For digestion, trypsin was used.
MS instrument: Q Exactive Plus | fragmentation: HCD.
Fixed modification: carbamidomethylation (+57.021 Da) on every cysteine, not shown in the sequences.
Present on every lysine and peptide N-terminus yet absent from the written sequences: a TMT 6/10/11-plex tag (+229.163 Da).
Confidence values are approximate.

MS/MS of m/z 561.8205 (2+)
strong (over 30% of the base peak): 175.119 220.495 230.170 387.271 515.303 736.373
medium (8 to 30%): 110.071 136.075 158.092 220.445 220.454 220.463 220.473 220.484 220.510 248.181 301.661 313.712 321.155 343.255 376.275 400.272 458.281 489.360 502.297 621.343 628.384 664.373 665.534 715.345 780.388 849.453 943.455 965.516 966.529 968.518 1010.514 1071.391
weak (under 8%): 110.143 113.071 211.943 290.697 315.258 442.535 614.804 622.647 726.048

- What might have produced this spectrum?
  IYDDLVR - 0.95

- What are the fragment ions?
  [(136.075, "imm Y"), (158.092, "y1-NH3"), (175.119, "y1"), (230.170, "whole tag"), (315.258, "a1"), (343.255, "b1"), (387.271, "y3"), (502.297, "y4"), (621.343, "b3"), (736.373, "b4"), (780.388, "y6"), (849.453, "b5")]